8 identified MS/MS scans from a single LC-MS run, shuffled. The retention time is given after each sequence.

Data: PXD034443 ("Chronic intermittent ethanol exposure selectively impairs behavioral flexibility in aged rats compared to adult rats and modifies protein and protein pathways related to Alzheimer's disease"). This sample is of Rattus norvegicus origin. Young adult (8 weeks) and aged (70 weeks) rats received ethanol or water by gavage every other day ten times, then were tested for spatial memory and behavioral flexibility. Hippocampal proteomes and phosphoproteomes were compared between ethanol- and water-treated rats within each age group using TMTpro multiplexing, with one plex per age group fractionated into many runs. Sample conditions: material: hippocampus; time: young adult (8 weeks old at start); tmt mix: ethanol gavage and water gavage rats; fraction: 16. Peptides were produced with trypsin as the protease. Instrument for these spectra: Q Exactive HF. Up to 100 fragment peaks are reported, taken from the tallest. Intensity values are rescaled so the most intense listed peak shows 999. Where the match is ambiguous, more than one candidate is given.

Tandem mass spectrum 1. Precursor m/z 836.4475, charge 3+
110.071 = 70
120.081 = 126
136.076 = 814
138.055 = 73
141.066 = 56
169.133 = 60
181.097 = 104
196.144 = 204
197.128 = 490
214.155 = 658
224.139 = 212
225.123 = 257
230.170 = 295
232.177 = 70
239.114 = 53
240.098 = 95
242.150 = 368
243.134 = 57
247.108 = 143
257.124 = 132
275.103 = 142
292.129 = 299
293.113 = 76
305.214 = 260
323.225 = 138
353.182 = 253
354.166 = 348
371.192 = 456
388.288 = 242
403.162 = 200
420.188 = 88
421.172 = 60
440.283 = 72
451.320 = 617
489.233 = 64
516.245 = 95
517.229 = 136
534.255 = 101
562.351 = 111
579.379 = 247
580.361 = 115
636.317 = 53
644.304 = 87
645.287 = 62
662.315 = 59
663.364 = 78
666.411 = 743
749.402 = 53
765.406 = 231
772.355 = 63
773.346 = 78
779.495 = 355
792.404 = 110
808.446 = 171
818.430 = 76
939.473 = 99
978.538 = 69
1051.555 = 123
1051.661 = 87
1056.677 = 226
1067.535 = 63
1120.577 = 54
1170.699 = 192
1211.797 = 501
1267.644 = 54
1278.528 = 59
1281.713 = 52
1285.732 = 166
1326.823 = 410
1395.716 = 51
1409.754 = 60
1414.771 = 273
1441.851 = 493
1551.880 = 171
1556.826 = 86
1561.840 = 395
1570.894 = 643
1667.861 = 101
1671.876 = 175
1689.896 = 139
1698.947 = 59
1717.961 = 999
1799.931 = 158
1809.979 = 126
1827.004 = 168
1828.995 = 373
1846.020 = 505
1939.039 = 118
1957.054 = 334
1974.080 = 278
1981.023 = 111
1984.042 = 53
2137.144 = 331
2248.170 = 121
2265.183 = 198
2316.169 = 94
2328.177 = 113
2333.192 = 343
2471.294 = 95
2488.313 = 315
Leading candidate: QLEYQQFEDDK(+304.21)LSQK(+304.21), high
Labelled peaks: 120.08 (Imm-F), 136.08 (Imm-Y), 214.16 (a2), 224.14 (b2-H2O), 225.12 (b2-NH3), 242.15 (b2), 243.13 (int(LE)), 257.12 (int(QQ)), 275.10 (int(EY-H2O)), 292.13 (int(YQ)), 293.11 (int(EY)), 305.21 (whole tag), 353.18 (b3-H2O), 354.17 (b3-NH3), 371.19 (b3), 403.16 (int(EYQ-H2O)), 420.19 (int(YQQ)), 421.17 (int(EYQ)), 451.32 (y1), 516.25 (b4-H2O), 517.23 (b4-NH3), 534.26 (b4), 562.35 (y2-NH3), 579.38 (y2), 644.30 (b5-H2O), 645.29 (b5-NH3), 662.32 (b5), 663.36 (int(DDK(+304.21))), 666.41 (y3), 773.35 (b6-NH3), 779.50 (y4), 792.40 (int(EDDK(+304.21))), 978.54 (y11-H2O++), 1211.80 (y5), 1278.53 (b10-H2O), 1326.82 (y6), 1441.85 (y7), 1570.89 (y8), 1717.96 (y9), 1829.00 (y10-NH3), 1846.02 (y10), 1957.05 (y11-NH3), 1974.08 (y11), 2137.14 (y12), 2248.17 (y13-H2O)
Retention time: 57.7 min

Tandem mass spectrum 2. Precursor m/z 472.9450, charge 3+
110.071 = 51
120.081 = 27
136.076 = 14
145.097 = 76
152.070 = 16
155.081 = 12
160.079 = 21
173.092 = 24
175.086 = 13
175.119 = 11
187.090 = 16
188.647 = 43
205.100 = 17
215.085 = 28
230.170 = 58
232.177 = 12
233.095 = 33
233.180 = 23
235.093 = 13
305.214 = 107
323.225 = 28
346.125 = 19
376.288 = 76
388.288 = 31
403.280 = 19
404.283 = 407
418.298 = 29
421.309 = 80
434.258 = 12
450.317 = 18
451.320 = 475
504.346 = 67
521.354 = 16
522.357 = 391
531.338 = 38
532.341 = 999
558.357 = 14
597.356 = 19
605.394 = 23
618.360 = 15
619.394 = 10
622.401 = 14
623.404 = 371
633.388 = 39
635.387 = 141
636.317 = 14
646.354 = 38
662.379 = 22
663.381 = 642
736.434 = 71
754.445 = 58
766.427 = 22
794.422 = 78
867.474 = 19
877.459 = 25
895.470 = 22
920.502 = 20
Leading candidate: (+304.21)-VQMMTAK(+304.21), high
Labelled peaks: 145.10 (int(TA-CO)), 155.08 (int(TA-H2O)), 173.09 (int(TA)), 205.10 (int(MT-CO)), 215.09 (int(MT-H2O)), 233.10 (int(MT)), 305.21 (whole tag), 376.29 (a1), 404.28 (b1), 451.32 (y1), 504.35 (a2), 522.36 (y2), 532.34 (b2), 605.39 (y3-H2O), 623.40 (y3), 635.39 (a3), 646.35 (b3-NH3), 663.38 (b3), 736.43 (y4-H2O), 754.45 (y4), 766.43 (a4), 794.42 (b4), 867.47 (y5-H2O), 877.46 (b5-H2O), 895.47 (b5)
Retention time: 52.6 min

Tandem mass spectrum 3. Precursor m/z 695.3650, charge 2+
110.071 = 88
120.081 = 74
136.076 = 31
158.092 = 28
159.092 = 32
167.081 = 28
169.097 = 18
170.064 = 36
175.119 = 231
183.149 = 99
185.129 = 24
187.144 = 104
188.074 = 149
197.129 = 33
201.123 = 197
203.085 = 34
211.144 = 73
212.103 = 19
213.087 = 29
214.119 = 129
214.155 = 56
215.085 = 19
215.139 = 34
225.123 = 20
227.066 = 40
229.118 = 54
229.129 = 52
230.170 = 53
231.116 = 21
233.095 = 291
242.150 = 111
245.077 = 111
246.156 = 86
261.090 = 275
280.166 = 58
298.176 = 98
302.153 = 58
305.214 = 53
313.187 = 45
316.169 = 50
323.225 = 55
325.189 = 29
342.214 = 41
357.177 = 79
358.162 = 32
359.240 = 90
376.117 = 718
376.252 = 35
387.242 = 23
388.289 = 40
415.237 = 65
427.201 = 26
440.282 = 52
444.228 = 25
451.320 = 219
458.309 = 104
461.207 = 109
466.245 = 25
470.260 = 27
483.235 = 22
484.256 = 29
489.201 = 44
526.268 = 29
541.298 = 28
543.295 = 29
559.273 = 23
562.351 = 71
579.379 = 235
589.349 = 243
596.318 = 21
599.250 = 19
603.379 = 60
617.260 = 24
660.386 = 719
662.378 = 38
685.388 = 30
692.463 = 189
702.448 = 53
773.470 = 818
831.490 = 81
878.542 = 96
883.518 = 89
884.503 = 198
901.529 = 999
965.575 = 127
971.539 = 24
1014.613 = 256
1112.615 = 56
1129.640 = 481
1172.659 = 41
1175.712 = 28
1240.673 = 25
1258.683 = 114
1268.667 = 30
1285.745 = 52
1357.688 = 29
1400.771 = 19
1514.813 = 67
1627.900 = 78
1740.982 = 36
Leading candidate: MEDIQLAMVIAR, high
Labelled peaks: 158.09 (y1-NH3), 175.12 (y1), 185.13 (int(LA)), 201.12 (int(DI-CO)), 203.09 (int(AM)), 214.16 (int(IQ-CO)), 227.07 (int(ED-H2O)), 229.12 (int(DI)), 229.13 (y2-NH3), 231.12 (int(MV)), 233.10 (a2), 242.15 (int(IQ)), 245.08 (int(ED)), 246.16 (y2), 261.09 (b2), 302.15 (int(AMV)), 313.19 (int(QLA)), 316.17 (int(LAM)), 342.21 (y3-NH3), 357.18 (int(DIQ)), 358.16 (int(EDI)), 359.24 (y3), 376.12 (b3), 387.24 (y7++), 415.24 (int(LAMV)), 444.23 (int(QLAM)), 458.31 (y4), 461.21 (a4), 470.26 (int(DIQL)), 489.20 (b4), 589.35 (y5), 599.25 (b5-H2O), 617.26 (b5), 660.39 (y6), 773.47 (y7), 884.50 (y8-NH3), 901.53 (y8), 1014.61 (y9), 1112.62 (y10-NH3), 1129.64 (y10), 1240.67 (y11-H2O), 1258.68 (y11)
Retention time: 79.1 min

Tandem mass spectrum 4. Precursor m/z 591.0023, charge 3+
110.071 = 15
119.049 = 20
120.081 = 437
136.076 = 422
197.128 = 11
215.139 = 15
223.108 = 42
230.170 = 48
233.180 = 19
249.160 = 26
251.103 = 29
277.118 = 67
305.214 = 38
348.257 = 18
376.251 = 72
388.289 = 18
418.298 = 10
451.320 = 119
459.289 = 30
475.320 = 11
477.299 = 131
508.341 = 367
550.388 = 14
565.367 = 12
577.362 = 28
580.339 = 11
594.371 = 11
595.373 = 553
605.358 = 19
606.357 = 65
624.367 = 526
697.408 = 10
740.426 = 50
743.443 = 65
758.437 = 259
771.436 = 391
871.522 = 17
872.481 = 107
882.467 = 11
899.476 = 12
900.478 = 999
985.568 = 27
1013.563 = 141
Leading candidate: (+304.21)-ATFFEIYSGK(+304.21), high
Labelled peaks: 120.08 (Imm-F), 136.08 (Imm-Y), 223.11 (int(YS-CO)), 251.10 (int(YS)), 277.12 (int(FE)), 305.21 (whole tag), 348.26 (a1), 376.25 (b1), 451.32 (y1), 459.29 (b2-H2O), 477.30 (b2), 508.34 (y2), 577.36 (y3-H2O), 595.37 (y3), 606.36 (b3-H2O), 624.37 (b3), 740.43 (y4-H2O), 743.44 (a4), 758.44 (y4), 771.44 (b4), 871.52 (y5), 872.48 (a5), 882.47 (b5-H2O), 900.48 (b5), 985.57 (a6), 1013.56 (b6)
Retention time: 82.9 min

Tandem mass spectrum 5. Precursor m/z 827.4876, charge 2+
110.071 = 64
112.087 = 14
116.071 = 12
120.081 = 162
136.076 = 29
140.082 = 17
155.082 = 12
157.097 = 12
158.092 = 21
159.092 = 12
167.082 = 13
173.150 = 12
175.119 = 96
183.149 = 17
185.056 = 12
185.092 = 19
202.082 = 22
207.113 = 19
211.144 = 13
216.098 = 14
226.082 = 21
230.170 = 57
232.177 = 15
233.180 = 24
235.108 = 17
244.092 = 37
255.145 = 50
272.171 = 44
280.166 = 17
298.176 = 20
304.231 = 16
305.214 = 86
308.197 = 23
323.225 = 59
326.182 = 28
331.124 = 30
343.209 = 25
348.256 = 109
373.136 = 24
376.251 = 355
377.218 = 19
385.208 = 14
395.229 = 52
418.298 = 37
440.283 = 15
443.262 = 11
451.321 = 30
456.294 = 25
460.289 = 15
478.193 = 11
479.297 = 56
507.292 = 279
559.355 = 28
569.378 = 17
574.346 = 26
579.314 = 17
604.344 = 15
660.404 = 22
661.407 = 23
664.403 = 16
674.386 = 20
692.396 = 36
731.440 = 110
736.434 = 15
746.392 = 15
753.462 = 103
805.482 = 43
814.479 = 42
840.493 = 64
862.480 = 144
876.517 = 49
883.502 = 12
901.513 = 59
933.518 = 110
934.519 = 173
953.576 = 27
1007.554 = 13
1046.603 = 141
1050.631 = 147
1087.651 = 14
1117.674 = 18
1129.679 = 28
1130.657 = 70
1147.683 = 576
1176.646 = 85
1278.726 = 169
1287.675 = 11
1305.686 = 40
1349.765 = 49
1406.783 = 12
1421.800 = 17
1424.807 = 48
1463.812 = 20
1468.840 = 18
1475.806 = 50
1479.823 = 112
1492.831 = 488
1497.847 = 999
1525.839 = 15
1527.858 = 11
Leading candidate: (+304.21)-AMPPLSPSLIAPR, high
Labelled peaks: 112.09 (Imm-R-NH3), 158.09 (y1-NH3), 175.12 (y1), 255.15 (y2-NH3), 272.17 (y2), 280.17 (int(PLS-H2O)), 298.18 (int(PLS)), 305.21 (whole tag), 308.20 (int(PPL)), 326.18 (y3-NH3), 343.21 (y3), 348.26 (a1), 376.25 (b1), 385.21 (int(LSPS)), 395.23 (int(PPLS)), 456.29 (y4), 479.30 (a2), 507.29 (b2), 569.38 (y5), 574.35 (y11++), 579.31 (int(PPLSPS)), 604.34 (b3), 736.43 (y7-NH3), 753.46 (y7), 814.48 (b5), 840.49 (y8), 883.50 (b6-H2O), 901.51 (b6), 953.58 (y9), 1050.63 (y10), 1129.68 (y11-H2O), 1130.66 (y11-NH3), 1147.68 (y11), 1278.73 (y12)
Retention time: 80.3 min

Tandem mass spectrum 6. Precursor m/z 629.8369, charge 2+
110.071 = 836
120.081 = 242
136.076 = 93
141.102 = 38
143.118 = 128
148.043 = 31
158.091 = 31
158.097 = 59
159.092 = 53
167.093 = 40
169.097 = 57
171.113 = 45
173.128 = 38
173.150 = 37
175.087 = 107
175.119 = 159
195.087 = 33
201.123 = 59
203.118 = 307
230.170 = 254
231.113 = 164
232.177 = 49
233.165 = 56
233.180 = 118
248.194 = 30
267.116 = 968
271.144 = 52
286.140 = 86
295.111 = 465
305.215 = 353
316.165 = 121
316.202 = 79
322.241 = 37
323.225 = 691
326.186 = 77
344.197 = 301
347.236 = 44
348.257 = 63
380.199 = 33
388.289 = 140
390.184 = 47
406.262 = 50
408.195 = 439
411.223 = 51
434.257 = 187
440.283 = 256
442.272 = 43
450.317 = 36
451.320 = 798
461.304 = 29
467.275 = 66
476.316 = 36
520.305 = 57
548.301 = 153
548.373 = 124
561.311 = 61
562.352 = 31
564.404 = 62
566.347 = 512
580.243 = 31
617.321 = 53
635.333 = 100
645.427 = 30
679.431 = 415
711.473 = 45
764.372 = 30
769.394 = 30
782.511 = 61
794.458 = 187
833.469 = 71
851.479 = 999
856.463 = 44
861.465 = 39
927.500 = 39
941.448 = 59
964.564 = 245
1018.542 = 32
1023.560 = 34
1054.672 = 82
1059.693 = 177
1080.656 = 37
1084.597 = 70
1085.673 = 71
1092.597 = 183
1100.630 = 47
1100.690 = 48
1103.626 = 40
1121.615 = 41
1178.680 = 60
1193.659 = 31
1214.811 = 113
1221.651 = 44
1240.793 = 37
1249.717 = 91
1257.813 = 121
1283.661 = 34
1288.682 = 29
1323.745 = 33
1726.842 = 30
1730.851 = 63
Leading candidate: M(+15.99)FIGDLDK(+304.21), high
Labelled peaks: 120.08 (Imm-F), 231.11 (b2-CH4SO), 267.12 (a2), 286.14 (int(IGD)), 295.11 (b2), 305.22 (whole tag), 344.20 (b3-CH4SO), 380.20 (a3), 390.18 (b3-H2O), 408.20 (b3), 451.32 (y1), 566.35 (y2), 580.24 (b5), 679.43 (y3), 794.46 (y4), 833.47 (y5-H2O), 851.48 (y5), 964.56 (y6)
Retention time: 55.2 min

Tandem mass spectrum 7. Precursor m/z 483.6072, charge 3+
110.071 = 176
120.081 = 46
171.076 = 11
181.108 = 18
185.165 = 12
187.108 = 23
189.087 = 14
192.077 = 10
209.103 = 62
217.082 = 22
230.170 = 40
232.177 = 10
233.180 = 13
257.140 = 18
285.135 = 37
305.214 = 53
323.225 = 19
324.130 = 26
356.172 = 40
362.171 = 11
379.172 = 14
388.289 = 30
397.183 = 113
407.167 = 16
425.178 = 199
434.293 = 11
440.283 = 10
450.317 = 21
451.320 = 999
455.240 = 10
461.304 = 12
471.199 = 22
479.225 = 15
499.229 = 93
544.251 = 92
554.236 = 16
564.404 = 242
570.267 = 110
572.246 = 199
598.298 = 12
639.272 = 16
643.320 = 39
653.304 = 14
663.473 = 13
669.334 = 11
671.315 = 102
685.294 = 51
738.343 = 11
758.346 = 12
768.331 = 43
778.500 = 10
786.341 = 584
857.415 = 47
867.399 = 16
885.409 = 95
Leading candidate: TDAHFVDVIK(+304.21), high
Labelled peaks: 110.07 (Imm-H), 120.08 (Imm-F), 181.11 (int(AH-CO)), 189.09 (a2), 209.10 (int(AH)), 217.08 (b2), 257.14 (int(HF-CO)), 285.14 (int(HF)), 305.21 (whole tag), 324.13 (int(DAH)), 356.17 (int(AHF)), 362.17 (int(FVD)), 397.18 (a4), 407.17 (b4-H2O), 425.18 (b4), 434.29 (y1-NH3), 451.32 (y1), 455.24 (int(AHFV)), 471.20 (int(DAHF)), 499.23 (int(HFVD)), 544.25 (a5), 554.24 (b5-H2O), 564.40 (y2), 572.25 (b5), 643.32 (a6), 653.30 (b6-H2O), 663.47 (y3), 671.32 (b6), 758.35 (a7), 768.33 (b7-H2O), 778.50 (y4), 786.34 (b7), 857.42 (a8), 867.40 (b8-H2O), 885.41 (b8)
Retention time: 50.9 min

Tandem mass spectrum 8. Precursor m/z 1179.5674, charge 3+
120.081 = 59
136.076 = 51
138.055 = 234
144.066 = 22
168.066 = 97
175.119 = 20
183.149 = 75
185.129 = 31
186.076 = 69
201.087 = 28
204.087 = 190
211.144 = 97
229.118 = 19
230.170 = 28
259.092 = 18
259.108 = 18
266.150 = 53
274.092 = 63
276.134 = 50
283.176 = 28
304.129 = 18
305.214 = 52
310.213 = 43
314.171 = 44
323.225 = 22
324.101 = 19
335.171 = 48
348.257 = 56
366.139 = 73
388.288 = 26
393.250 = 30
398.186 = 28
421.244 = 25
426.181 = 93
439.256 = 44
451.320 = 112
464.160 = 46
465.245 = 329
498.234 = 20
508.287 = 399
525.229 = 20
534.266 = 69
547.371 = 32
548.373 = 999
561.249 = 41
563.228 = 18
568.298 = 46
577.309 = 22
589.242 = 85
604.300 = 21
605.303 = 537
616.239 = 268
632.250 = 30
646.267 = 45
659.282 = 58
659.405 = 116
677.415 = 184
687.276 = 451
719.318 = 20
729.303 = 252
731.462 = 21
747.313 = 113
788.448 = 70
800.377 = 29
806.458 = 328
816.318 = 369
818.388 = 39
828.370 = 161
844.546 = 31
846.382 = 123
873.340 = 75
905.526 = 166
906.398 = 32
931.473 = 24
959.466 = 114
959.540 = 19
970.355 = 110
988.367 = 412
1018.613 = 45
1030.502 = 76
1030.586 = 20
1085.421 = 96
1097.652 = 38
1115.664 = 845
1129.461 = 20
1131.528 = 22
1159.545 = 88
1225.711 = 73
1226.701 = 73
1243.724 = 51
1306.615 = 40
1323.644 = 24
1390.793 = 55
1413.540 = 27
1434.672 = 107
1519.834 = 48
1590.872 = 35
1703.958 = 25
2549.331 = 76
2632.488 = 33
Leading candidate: (+304.21)-C(+57.02)C(+47.98)AEGDPPAC(+57.02)YGTVLAEFQPLVEEPK(+304.21), fairly high
Labelled peaks: 120.08 (Imm-F), 136.08 (Imm-Y), 183.15 (int(PL-CO)), 185.13 (int(LA)), 201.09 (int(AE)), 211.14 (int(PL)), 229.12 (int(VE)), 259.09 (int(EE)), 266.15 (int(PPA)), 276.13 (int(FQ)), 305.21 (whole tag), 310.21 (int(PLV)), 314.17 (int(LAE)), 324.10 (int(C(+57.02)Y)), 426.18 (int(PPAC(+57.02))), 439.26 (int(PLVE)), 451.32 (y1), 465.25 (b1), 548.37 (y2), 568.30 (int(PLVEE)), 589.24 (int(PPAC(+57.02)Y)), 616.24 (b2), 646.27 (int(PPAC(+57.02)YG)), 659.28 (a3), 659.41 (y3-H2O), 677.42 (y3), 687.28 (b3), 788.45 (y4-H2O), 806.46 (y4), 816.32 (b4), 873.34 (b5), 905.53 (y5), 970.36 (b6-H2O), 988.37 (b6), 1018.61 (y6), 1085.42 (b7), 1097.65 (y7-H2O), 1115.66 (y7), 1225.71 (y8-H2O), 1226.70 (y8-NH3), 1243.72 (y8), 1390.79 (y9), 1413.54 (b10), 1519.83 (y10), 1590.87 (y11), 1703.96 (y12), 2549.33 (y20)
Retention time: 104.1 min